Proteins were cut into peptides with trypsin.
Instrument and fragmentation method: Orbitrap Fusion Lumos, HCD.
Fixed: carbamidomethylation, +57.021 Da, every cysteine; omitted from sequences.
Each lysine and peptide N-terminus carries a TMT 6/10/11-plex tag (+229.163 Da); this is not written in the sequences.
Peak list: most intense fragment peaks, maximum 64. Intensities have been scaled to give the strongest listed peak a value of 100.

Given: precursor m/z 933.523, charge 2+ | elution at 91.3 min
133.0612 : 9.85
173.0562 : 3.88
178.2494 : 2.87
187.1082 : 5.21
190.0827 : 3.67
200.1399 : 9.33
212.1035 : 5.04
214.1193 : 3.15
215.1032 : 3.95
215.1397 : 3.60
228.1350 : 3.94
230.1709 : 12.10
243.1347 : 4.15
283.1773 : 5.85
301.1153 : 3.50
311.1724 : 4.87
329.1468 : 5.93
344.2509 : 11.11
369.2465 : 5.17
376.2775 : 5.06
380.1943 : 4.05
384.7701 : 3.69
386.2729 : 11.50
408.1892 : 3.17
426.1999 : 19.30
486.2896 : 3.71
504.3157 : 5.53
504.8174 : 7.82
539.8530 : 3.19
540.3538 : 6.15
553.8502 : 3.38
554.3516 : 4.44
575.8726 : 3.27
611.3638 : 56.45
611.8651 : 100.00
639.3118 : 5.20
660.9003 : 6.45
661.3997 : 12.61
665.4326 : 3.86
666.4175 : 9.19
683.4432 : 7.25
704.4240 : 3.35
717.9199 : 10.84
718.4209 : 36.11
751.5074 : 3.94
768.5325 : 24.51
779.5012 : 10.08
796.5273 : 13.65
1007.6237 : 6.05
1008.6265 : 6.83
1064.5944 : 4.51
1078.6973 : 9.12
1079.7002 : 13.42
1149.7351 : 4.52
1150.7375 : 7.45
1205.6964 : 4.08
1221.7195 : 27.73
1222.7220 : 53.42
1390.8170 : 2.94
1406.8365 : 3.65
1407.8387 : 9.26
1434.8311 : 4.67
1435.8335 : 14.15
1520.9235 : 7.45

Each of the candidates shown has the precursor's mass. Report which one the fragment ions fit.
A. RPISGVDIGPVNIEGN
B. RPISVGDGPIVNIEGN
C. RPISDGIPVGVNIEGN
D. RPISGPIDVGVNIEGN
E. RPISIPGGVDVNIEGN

The peptide is RPISIPGGVDVNIEGN (E).

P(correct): 0.99
Assigned peaks:
611.3638,b10^2+
1221.7195,b10
768.5325,a5
426.1999,internal PGGVD
796.5273,b5
230.1709,intact tag
386.2729,b1
717.9199,b12^2+
779.5012,b5-NH3
133.0612,y1
666.4175,b4-NH3
683.4432,b4
1008.6265,b8 iso1
660.9003,b11^2+
1007.6237,b8
329.1468,internal DVN
504.3157,b8^2+
212.1035,internal PGG
311.1724,internal PGGV
1434.8311,b12
554.3516,b9^2+ iso1
173.0562,y2-NH3
665.4326,b4-H2O
190.0827,y2
1406.8365,a12
301.1153,y3-H2O
553.8502,b9^2+
214.1193,internal GGV